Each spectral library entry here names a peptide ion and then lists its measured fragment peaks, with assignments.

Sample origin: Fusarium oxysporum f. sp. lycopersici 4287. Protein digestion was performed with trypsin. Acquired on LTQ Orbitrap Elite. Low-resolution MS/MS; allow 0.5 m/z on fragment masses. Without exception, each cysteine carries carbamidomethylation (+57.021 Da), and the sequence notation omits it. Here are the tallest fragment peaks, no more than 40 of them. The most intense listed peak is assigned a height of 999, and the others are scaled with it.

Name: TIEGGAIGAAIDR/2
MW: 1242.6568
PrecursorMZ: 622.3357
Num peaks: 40
142.19 42
143.10 46
147.10 19
169.21 23
175.19 160 y1
187.22 999 a2
188.17 40
200.18 19
215.16 207 b2
216.09 22
243.14 22
269.13 27
273.25 21 y2-NH3
290.18 25 y2
297.13 41
315.10 51
382.17 33
383.28 22
398.27 37
400.38 20
403.22 22 y3
428.36 19
474.29 55 y4
483.14 26
511.10 36
545.37 53 y5
557.38 19
602.35 380 y6
603.39 63 y6 isotope
715.49 176 y7
716.64 29 y7 isotope
786.53 40 y8
843.58 85 y9
844.52 27 y9 isotope
900.65 300 y10
901.52 72 y10 isotope
1011.62 85 y11-H2O
1012.60 34
1029.63 540 y11
1030.66 157 y11 isotope
Conf.: 99%

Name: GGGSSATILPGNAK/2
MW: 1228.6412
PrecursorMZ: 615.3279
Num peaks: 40
129.21 55 y1-H2O
145.12 47
157.02 49
172.15 55 b3
196.10 48
213.13 38
214.12 80
215.14 44
241.13 58 b4-H2O
259.11 46 b4
269.07 89
295.14 51
312.15 53
332.26 54 y3
340.17 136
354.18 63
355.17 62
358.22 62
381.20 50
389.26 91 y4
399.24 36 b6-H2O
425.45 34
453.25 34
464.34 41
468.29 78 y5-H2O
469.26 94 y5-NH3
482.18 50
486.34 999 y5
487.34 128 y5 isotope
581.40 46 y6-H2O
582.56 39
595.35 46
599.44 298 y6
600.35 72 y6 isotope
712.51 103 y7
813.57 179 y8
814.61 43 y8 isotope
884.58 80 y9
953.70 39 y10-H2O
971.64 50 y10
Conf.: 99%